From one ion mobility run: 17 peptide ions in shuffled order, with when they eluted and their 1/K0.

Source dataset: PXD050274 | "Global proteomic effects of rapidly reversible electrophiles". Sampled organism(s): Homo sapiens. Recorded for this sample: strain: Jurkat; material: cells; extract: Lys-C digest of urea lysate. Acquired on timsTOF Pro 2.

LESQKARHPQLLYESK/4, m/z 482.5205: 18.8 min, 1/K0 0.835
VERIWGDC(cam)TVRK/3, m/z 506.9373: 21.5 min, 1/K0 0.804
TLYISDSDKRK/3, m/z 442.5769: 17.0 min, 1/K0 0.739
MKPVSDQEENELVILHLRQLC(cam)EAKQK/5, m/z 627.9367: 31.8 min, 1/K0 0.893
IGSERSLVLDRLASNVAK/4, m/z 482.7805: 30.2 min, 1/K0 0.815
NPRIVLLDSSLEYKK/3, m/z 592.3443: 30.2 min, 1/K0 0.878
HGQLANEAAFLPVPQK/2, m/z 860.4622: 31.3 min, 1/K0 1.093
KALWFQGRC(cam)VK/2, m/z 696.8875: 23.4 min, 1/K0 0.993
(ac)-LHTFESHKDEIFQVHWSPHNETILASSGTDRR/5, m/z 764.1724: 25.6 min, 1/K0 1.013
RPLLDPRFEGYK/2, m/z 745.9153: 27.3 min, 1/K0 1.031
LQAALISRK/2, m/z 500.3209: 20.7 min, 1/K0 0.877
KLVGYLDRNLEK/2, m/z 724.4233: 24.3 min, 1/K0 1.022
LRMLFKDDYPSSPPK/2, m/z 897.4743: 27.9 min, 1/K0 1.115
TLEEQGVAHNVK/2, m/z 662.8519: 17.4 min, 1/K0 0.993
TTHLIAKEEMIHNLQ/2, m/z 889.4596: 25.5 min, 1/K0 1.125
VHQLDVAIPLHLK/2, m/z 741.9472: 32.6 min, 1/K0 1.066
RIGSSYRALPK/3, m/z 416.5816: 18.0 min, 1/K0 0.766